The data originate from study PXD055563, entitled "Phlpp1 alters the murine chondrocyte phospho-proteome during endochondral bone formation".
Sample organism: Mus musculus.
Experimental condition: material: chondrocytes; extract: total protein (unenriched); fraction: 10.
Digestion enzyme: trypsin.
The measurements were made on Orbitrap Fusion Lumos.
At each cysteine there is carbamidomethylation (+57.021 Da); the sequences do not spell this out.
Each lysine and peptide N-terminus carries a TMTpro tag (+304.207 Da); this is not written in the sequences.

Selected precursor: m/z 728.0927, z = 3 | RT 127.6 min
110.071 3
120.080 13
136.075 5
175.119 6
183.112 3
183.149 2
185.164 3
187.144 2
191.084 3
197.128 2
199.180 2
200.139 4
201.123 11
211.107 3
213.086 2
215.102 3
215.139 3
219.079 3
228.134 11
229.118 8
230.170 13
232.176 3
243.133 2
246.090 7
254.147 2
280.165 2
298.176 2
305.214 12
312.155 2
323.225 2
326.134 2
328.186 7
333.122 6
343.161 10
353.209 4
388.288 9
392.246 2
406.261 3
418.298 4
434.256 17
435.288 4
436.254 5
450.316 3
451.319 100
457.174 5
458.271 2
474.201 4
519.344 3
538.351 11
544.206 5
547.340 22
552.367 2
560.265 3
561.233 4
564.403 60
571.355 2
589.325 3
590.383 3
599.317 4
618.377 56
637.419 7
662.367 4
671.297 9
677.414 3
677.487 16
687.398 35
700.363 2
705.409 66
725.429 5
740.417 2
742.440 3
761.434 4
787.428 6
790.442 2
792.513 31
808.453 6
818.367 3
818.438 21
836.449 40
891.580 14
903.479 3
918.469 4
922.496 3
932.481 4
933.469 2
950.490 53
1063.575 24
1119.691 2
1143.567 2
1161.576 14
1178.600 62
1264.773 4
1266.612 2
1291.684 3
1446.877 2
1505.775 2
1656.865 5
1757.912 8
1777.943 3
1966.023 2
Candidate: ELASMNLDIVDLLK 99%
PTMs: only the fixed ones
Elemental formula: C85[13C]14H170N18[15N]4O29S
Backbone bonds with an ion: 13 of 13
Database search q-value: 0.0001
Organism: Mus musculus
Fragment matches:
  451.319 y1
  564.403 y2
  677.487 y3
  792.513 y4
  891.580 y5
  1119.691 y7
  434.256 b1
  547.340 b2
  618.377 b3
  705.409 b4
  836.449 b5
  950.490 b6
  1063.575 b7
  1178.600 b8
  1291.684 b9
  1505.775 b11
  687.398 b4-H2O
  818.438 b5-H2O
  932.481 b6-H2O
  933.469 b6-NH3
  1161.576 b8-NH3
  406.261 a1
  519.344 a2
  590.383 a3
  677.414 a4
  808.453 a5
  922.496 a6
  191.084 internal SM-CO
  200.139 internal NL-CO
  201.123 internal LD-CO
  215.102 internal VD
  219.079 internal SM
  228.134 internal NL
  229.118 internal LD
  246.090 internal MN
  328.186 internal DIV
  333.122 internal SMN
  343.161 internal NLD
  474.201 internal MNLD
  305.214 intact tag